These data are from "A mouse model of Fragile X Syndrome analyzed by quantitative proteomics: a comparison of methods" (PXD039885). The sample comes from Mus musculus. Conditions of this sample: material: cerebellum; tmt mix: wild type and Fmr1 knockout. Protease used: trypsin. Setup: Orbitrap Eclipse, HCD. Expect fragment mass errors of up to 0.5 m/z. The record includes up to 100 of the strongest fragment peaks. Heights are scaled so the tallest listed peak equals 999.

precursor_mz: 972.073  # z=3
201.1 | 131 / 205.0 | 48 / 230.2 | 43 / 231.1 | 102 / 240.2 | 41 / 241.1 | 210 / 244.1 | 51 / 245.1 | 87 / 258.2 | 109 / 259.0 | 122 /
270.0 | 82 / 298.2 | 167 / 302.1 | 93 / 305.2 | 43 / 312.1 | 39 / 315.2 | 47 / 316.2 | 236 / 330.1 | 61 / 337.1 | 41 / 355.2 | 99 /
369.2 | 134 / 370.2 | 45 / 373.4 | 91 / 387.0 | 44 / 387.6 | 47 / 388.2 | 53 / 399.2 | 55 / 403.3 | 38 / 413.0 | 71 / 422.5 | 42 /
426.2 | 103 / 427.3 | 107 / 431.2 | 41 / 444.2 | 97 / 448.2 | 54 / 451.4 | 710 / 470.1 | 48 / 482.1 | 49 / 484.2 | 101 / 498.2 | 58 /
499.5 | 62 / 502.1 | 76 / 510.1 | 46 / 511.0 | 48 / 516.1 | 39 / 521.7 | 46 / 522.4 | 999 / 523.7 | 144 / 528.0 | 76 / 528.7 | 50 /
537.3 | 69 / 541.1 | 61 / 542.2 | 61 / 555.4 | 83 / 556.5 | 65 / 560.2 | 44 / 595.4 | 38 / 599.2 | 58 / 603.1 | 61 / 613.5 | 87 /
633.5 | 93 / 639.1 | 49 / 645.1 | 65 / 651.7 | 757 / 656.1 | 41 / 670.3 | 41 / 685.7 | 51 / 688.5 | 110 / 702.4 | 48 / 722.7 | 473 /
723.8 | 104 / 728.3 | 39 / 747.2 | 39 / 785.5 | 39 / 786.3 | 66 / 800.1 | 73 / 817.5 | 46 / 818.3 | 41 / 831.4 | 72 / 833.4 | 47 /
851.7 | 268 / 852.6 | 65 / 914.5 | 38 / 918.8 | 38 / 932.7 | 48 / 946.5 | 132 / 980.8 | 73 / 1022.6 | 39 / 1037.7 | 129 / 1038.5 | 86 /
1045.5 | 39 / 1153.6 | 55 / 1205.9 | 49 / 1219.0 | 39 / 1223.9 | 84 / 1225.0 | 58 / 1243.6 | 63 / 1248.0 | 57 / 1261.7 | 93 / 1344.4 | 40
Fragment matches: y_1 = 451.4 | y_2 = 522.4 | y_3 = 651.7 | y_4 = 722.7 | y_5 = 851.7 | y_6 = 980.8 | y_7 = 1037.7 | b_2 = 245.1 | b_3 = 302.1 | b_4 = 431.2 | b_6 = 688.5 | b_7 = 817.5 | b_8 = 946.5 | b_11 = 1261.7 | y_3-18 = 633.5 | y_9 or b_23-18^2 = 1223.9 | y_4+i = 723.8 | y_5+i = 852.6 | y_7+i = 1038.5
Potential peptides:
1. DEGEQEEEEGETEAEGEGEEAEAK(+304.21): very strong, 99%
Elemental formula: C109[13C]7H177N27[15N]2O58 | Monoisotopic mass: 2913.1968 Da | Share of listed intensity explained: 45% | From protein: Neurofilament medium polypeptide (Nefm, P08553) | Taxon: Mus musculus | Order not shown by the fragments: D1-E2, Q5-E6, E9-E11, T12-E17